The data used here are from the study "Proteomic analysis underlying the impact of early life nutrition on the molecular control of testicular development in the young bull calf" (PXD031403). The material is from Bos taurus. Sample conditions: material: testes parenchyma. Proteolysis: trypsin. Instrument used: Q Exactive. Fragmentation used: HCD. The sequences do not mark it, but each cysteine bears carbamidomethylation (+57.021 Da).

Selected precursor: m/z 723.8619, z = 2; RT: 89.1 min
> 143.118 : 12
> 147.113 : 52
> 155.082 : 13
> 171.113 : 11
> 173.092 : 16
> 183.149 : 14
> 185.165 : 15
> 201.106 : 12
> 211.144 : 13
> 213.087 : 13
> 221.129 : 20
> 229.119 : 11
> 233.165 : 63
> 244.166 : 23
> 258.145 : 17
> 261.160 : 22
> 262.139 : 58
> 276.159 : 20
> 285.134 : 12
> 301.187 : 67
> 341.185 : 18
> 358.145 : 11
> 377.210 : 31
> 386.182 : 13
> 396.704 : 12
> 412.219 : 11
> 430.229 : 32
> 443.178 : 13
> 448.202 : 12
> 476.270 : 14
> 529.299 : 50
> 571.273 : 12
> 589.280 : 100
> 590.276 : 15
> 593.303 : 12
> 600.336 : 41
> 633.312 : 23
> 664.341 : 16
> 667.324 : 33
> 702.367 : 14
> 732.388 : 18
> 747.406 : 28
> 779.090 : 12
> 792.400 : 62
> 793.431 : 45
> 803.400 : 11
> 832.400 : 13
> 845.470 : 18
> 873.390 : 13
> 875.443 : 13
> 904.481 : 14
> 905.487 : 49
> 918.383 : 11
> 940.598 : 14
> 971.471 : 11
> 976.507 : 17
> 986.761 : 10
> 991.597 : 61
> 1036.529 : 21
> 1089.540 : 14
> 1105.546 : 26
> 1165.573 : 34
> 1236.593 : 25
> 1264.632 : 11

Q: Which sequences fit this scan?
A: LPMEMLVLEDEK
Reliability: very strong
Next best: none

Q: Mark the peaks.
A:
147.113	y1+
183.149	a2+
211.144	b2+
258.145	y2-H2O+
276.159	y2+
633.312	y5+
667.324	y11++
732.388	y6+
845.470	y7+
976.507	y8+
1105.546	y9+
1236.593	y10+
Probable second peptide in the scan: LHDINAQLVEDQGFLDTLK (3+), giving y4+ 476.270, b5+ 593.303, b6+ 664.341, b7+ 792.400, b8+ 905.487, y10+ 1165.573